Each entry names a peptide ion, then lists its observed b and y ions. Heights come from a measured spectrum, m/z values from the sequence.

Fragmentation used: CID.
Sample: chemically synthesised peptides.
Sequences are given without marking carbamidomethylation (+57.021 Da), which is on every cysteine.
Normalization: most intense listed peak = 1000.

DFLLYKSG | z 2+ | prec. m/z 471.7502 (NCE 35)
• (163.071, 130) (y_2)
• (227.618, 10) (y_4^2)
• (263.103, 560) (b_2)
• (284.160, 20) (y_5^2)
• (291.166, 150) (y_3)
• (340.703, 80) (y_6^2)
• (376.187, 830) (b_3)
• (390.718, 140) (b_6^2)
• (414.237, 20) (y_7^2)
• (434.234, 230) (b_7^2)
• (454.230, 1000) (y_4)
• (489.271, 520) (b_4)
• (567.314, 880) (y_5)
• (652.334, 250) (b_5)
• (680.398, 740) (y_6)
• (780.429, 270) (b_6)
• (867.461, 40) (b_7)

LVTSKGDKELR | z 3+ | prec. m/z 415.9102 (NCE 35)
• (213.160, 70) (b_2)
• (288.203, 40) (y_2)
• (466.762, 30) (y_8^2)
• (517.285, 1000) (y_9^2)
• (566.820, 70) (y_10^2)

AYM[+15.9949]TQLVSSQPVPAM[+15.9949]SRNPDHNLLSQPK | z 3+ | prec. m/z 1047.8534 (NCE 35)
• (382.143, 30) (b_3)
• (459.256, 30) (y_4)
• (468.767, 10) (y_8^2)
• (483.191, 20) (b_4)
• (572.340, 40) (y_5)
• (574.807, 20) (y_10^2)
• (611.249, 30) (b_5)
• (631.828, 10) (y_11^2)
• (685.424, 20) (y_6)
• (724.333, 100) (b_6)
• (753.395, 60) (y_13^2)
• (799.467, 20) (y_7)
• (823.402, 190) (b_7)
• (826.912, 20) (y_14^2)
• (910.434, 70) (b_8)
• (910.957, 940) (y_16^2)
• (936.526, 150) (y_8)
• (940.456, 40) (b_17^2)
• (960.491, 30) (y_17^2)
• (997.466, 50) (b_9)
• (1009.018, 910) (y_18^2)
• (1073.047, 40) (y_19^2)
• (1116.563, 290) (y_20^2)
• (1125.525, 80) (b_10)
• (1148.606, 40) (y_10)
• (1160.079, 1000) (y_21^2)
• (1209.613, 650) (y_22^2)
• (1222.577, 20) (b_11)
• (1229.068, 10) (b_22^2)
• (1266.155, 460) (y_23^2)
• (1285.610, 50) (b_23^2)
• (1321.646, 120) (b_12)
• (1330.185, 110) (y_24^2)
• (1342.152, 20) (b_24^2)
• (1380.708, 170) (y_25^2)
• (1385.668, 30) (b_25^2)
• (1418.698, 20) (b_13)
• (1449.697, 120) (b_26^2)
• (1454.226, 20) (y_26^2)

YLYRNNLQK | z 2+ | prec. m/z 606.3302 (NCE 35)
• (275.171, 130) (y_2)
• (277.155, 180) (b_2)
• (355.685, 10) (b_5^2)
• (388.255, 90) (y_3)
• (412.706, 100) (b_6^2)
• (440.218, 20) (b_3)
• (468.257, 330) (y_7^2)
• (469.248, 190) (b_7^2)
• (502.298, 60) (y_4)
• (524.799, 350) (y_8^2)
• (533.277, 100) (b_8^2)
• (596.319, 420) (b_4)
• (616.341, 120) (y_5)
• (710.362, 120) (b_5)
• (772.442, 130) (y_6)
• (824.405, 310) (b_6)
• (935.506, 390) (y_7)
• (937.489, 930) (b_7)
• (1048.590, 60) (y_8)
• (1065.548, 1000) (b_8)

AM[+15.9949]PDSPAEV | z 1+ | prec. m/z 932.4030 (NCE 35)
• (415.219, 140) (y_4)
• (502.251, 50) (y_5)
• (518.192, 50) (b_5)
• (615.244, 10) (b_6)
• (686.281, 60) (b_7)
• (714.330, 1000) (y_7)
• (815.324, 320) (b_8)

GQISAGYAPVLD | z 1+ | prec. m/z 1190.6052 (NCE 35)
• (443.250, 40) (y_4)
• (514.287, 90) (y_5)
• (677.350, 20) (y_6)
• (734.372, 40) (y_7)
• (748.362, 230) (b_8)
• (805.409, 30) (y_8)
• (845.415, 340) (b_9)
• (892.441, 20) (y_9)
• (944.484, 1000) (b_10)
• (1005.525, 10) (y_10)
• (1057.568, 1000) (b_11)

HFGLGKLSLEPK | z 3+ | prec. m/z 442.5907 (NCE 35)
• (147.113, 40) (y_1)
• (228.124, 30) (b_4^2)
• (244.166, 1000) (y_2)
• (256.634, 90) (b_5^2)
• (285.135, 270) (b_2)
• (320.682, 50) (b_6^2)
• (342.156, 30) (b_3)
• (343.708, 170) (y_6^2)
• (373.208, 20) (y_3)
• (377.224, 260) (b_7^2)
• (407.755, 30) (y_7^2)
• (420.740, 70) (b_8^2)
• (455.240, 160) (b_4)
• (477.282, 80) (b_9^2)
• (486.292, 190) (y_4)
• (492.808, 20) (y_9^2)
• (512.262, 270) (b_5)
• (521.319, 480) (y_10^2)
• (541.803, 990) (b_10^2)
• (573.324, 600) (y_5)
• (590.330, 100) (b_11^2)
• (594.853, 680) (y_11^2)
• (640.357, 360) (b_6)
• (686.408, 340) (y_6)
• (753.441, 40) (b_7)

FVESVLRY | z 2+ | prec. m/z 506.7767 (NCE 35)
• (182.081, 230) (y_1)
• (247.144, 480) (b_2)
• (338.182, 220) (y_2)
• (376.187, 180) (b_3)
• (383.708, 20) (y_6^2)
• (416.240, 510) (b_7^2)
• (451.266, 660) (y_3)
• (463.219, 60) (b_4)
• (550.335, 120) (y_4)
• (562.287, 210) (b_5)
• (637.367, 470) (y_5)
• (675.371, 70) (b_6)
• (766.409, 1000) (y_6)
• (831.472, 530) (b_7)